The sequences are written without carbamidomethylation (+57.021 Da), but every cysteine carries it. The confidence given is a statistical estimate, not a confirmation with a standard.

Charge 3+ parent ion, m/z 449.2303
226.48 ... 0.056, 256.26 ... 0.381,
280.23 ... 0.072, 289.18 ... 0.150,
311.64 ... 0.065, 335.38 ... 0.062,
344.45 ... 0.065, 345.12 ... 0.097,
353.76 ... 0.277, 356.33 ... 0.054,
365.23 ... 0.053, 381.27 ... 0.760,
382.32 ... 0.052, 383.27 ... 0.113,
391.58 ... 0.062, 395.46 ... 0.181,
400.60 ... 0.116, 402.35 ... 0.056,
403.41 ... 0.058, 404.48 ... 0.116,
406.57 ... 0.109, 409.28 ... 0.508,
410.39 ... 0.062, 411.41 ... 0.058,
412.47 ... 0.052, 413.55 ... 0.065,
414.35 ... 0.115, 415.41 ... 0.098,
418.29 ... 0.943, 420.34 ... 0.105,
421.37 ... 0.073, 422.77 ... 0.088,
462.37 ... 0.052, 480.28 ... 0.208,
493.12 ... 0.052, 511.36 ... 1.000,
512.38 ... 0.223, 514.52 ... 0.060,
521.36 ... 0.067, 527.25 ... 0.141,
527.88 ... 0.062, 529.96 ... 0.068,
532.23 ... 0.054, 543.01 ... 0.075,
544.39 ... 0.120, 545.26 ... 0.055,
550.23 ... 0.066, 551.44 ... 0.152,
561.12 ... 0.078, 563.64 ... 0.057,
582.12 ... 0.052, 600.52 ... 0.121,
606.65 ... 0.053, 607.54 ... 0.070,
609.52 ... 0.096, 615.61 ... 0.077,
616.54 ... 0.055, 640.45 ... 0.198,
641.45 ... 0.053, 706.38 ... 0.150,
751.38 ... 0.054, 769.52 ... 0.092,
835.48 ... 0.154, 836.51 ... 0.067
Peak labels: 414.35 y4; 511.36 y5 +P; 256.26 y5^2+; 640.45 y6 +E; 769.52 y7 +E; 383.27 b4; 480.28 b5 +P; 289.18 b6^2+ +P; 706.38 b7 +E; 353.76 b7^2+; 835.48 b8 +E; 418.29 b8^2+; 600.52 b12^2+; 365.23 b4-H2O; 409.28 b8-H2O^2+; 512.38 y5 iso1; 641.45 y6 iso1; 836.51 b8 iso1
ID: AHSSPPEEPGPLK
Posterior probability: 0.99
Other possibilities: nothing close
Molecular formula: C59H92N16O20
Precursor mass error: +1.3 ppm
Explained intensity: 53%
Species: Homo sapiens

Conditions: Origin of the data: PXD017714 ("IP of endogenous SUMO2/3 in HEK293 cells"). The sample was obtained from Homo sapiens. Sample details: strain: HEK293 Flp-In T-REx; material: cells; genotype: tetracycline-inducible BirA*-glucocorticoid receptor (wild type GR); treatment: vehicle (ethanol); time: 2 h; temperature: 37 °C (no heat shock); extract: SUMO2/3 immunoprecipitation. The peptides result from digestion with trypsin. The mass spectrometer used was LTQ Orbitrap Elite, with CID as the fragmentation method. Fragments were measured at unit resolution, so match them within 0.5 m/z.